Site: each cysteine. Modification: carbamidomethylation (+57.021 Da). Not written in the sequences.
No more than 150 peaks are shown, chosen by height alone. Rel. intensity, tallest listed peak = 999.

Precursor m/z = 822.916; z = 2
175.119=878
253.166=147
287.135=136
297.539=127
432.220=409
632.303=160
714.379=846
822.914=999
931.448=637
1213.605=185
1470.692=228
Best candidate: IRELSDIGEAEGAER [90%]
Modifications: none | Elemental formula: C67H113N21O27 | Matched intensity: 93% | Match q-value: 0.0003 | Order not fixed by the main ion series: I1-D6, I7-E9, A10-E11, G12-E14
Peak annotations: 175.119 y1, 432.220 y4, 632.303 y6, 931.448 y9, 714.379 b6, 1213.605 b11, 287.135 y2-NH3, 253.166 b2-NH3, 822.914 precursor++

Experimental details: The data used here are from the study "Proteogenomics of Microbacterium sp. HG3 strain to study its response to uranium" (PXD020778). The sample was obtained from Microbacterium sp. Conditions of this sample: strain: HG3. Proteins were proteolysed with trypsin. The peptides were measured on Q Exactive HF.